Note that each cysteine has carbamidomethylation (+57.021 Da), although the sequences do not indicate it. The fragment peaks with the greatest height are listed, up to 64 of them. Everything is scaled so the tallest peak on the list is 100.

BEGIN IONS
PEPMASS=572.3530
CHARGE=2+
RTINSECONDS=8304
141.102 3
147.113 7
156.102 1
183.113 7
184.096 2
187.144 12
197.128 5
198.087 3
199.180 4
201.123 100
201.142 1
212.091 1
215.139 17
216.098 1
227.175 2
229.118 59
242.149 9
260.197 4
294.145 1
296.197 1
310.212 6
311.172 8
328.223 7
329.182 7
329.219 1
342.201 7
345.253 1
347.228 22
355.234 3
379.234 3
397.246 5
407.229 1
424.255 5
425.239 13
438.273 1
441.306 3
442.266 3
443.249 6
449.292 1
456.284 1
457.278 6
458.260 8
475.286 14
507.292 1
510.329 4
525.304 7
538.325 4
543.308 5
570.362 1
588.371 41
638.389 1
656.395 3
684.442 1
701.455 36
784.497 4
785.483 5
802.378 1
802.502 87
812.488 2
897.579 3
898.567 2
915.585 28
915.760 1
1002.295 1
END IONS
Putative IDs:
  DLITILQSIK	0.99
Modified residues: none
Monoisotopic mass: 1142.6911 Da
Precursor error: +0.3 ppm
Share of listed intensity explained: 90%
From protein: Flagellar P-ring protein (flgI, Q6MQD7)
Position in protein: 314-323
Observed mass: 1142.691 Da
Labelled peaks:
* 201.123 = a_2
* 802.502 = y_7
* 229.118 = b_2
* 588.371 = y_5
* 701.455 = y_6
* 915.585 = y_8
* 347.228 = y_3
* 215.139 = IT internal
* 475.286 = y_4
* 425.239 = b_4-H2O
* 187.144 = IT-CO internal
* 242.149 = LQ internal
* 458.260 = y_4-NH3
* 311.172 = LQS-H2O internal
* 329.182 = LQS internal
* 328.223 = LIT internal
* 147.113 = y_1
* 342.201 = b_3
* 457.278 = y_4-H2O
* 310.212 = LIT-H2O internal
* 443.249 = b_4
* 197.128 = IT-H2O internal
* 785.483 = y_7-NH3
* 784.497 = y_7-H2O
* 538.325 = b_5-H2O
* 199.180 = LI-CO internal
* 260.197 = y_2
* 355.234 = ILQ internal
* 198.087 = QS-H2O internal
* 441.306 = LITI internal
* 442.266 = ILQS internal
* 897.579 = y_8-H2O
* 227.175 = LI internal
* 898.567 = y_8-NH3
* 449.292 = y_8-H2O(2+)
* 570.362 = y_5-H2O
* 329.219 = y_3-H2O
* 216.098 = QS internal
* 456.284 = TILQ internal

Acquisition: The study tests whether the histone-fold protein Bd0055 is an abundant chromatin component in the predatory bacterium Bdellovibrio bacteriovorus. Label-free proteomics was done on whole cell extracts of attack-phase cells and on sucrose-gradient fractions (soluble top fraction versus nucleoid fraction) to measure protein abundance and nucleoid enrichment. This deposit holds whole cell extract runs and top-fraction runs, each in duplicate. Conditions of this sample: organism: Bdellovibrio bacteriovorus; material: cells; extract: whole cell extract; method: Q Exactive, HCD, 120 min gradient. Peptides were generated by digestion with trypsin. These are HCD spectra.